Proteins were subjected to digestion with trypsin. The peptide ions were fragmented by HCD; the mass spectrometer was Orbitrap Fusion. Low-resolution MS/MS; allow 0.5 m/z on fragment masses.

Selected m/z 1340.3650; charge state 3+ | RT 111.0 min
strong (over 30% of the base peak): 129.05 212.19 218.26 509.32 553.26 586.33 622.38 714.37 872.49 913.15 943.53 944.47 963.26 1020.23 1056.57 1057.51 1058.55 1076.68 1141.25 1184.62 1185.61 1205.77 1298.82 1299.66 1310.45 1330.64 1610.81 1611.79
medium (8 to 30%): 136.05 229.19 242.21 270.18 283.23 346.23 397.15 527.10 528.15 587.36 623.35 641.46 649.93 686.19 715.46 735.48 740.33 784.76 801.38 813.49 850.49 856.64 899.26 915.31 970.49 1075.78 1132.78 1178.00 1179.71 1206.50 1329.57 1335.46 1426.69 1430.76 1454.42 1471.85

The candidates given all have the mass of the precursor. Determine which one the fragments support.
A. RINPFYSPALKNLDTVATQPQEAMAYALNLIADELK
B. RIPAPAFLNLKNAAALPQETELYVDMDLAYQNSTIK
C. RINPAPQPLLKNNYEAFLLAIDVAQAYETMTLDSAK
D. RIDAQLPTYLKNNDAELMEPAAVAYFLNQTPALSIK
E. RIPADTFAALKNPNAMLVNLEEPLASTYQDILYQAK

The answer is RIPADTFAALKNPNAMLVNLEEPLASTYQDILYQAK, option E. A count of matched b and y ions gives 6 for A, 5 for B, 6 for C, 6 for D and 23 for E.

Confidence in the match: 99%
Fragment annotation: {"b(12)": 1298.82, "b(10)": 1056.57, "y(14)": 1610.81, "y(14) M+1": 1611.79, "b(17)++": 913.15, "b(10) M+1": 1057.51, "b(9)": 943.53, "b(8)": 872.49, "b(5)": 553.26, "y(5)": 622.38, "a(1) or y(1)-H2O": 129.05, "b(24)++": 1310.45, "y(4)": 509.32, "b(11)": 1184.62, "b(12) M+1": 1299.66, "y(2)": 218.26, "y(3)": 346.23, "y(11)": 1329.57, "b(16)++": 856.64, "b(27)-H2O++": 1430.76, "Y immonium": 136.05, "b(12)++": 649.93, "b(2)": 270.18, "b(7)": 801.38, "y(6)": 735.48, "a(2)": 242.21, "y(7)": 850.49, "y(5) M+1": 623.35}